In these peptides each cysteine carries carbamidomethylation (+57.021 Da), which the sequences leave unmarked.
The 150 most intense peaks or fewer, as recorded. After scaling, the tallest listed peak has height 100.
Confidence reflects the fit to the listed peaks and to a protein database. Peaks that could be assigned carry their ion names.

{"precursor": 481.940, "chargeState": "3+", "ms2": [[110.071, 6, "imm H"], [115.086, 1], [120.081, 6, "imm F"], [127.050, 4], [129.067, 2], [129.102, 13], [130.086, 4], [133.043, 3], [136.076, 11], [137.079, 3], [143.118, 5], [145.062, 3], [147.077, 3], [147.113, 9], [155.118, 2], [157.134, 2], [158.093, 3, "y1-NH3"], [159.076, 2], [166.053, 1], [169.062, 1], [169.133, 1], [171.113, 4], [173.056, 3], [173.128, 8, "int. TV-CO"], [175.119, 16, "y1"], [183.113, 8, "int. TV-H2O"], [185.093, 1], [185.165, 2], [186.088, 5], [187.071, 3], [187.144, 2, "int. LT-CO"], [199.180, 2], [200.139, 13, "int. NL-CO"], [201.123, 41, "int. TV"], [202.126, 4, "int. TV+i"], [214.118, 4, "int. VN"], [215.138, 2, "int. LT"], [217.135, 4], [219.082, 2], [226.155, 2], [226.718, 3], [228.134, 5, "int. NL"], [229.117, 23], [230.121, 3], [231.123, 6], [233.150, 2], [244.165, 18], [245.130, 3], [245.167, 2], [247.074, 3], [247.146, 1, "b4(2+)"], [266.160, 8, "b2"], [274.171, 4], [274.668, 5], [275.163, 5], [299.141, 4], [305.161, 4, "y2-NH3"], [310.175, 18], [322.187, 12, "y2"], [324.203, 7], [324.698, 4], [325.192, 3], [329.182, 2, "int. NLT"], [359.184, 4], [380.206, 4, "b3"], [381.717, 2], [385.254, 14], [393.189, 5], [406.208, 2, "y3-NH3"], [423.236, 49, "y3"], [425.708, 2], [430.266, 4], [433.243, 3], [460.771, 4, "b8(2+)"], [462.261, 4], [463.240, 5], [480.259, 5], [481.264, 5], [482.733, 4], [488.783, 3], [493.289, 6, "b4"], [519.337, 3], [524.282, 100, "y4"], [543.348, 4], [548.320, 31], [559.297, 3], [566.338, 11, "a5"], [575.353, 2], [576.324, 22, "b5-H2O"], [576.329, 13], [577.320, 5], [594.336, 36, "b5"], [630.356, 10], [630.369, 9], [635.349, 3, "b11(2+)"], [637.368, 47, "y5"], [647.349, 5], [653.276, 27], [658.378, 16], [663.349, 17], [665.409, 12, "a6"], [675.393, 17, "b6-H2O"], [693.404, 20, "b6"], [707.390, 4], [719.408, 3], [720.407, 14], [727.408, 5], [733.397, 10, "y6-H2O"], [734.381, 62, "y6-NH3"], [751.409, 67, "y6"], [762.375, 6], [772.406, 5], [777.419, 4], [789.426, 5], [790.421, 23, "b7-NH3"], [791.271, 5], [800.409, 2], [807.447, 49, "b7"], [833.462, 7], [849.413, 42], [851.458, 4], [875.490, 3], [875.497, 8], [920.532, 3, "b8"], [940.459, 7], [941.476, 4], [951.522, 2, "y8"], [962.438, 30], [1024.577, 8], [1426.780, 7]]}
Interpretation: KHNLTVNLTTFR (0.99)
Molecular formula: C64H106N20O18 | Theoretical neutral mass: 1442.7994 Da | Share of listed intensity explained: 54% | Bond coverage: 10 of 11 | Observed mass: 1442.798 Da

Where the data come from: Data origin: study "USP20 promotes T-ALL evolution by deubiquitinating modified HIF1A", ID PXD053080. Organism of origin: Homo sapiens. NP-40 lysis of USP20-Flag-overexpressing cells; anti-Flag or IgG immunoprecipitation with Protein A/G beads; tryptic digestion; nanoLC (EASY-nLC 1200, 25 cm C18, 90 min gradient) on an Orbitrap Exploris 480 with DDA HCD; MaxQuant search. Sample details: material: cell lysate immunoprecipitate; genotype: USP20-Flag overexpression; treatment: anti-Flag (USP20-Flag) pull-down. Enzyme used for proteolysis: trypsin. Spectra were acquired on Orbitrap Exploris 480. Fragment peaks have been charge-reduced to 1+ wherever their charge could be determined.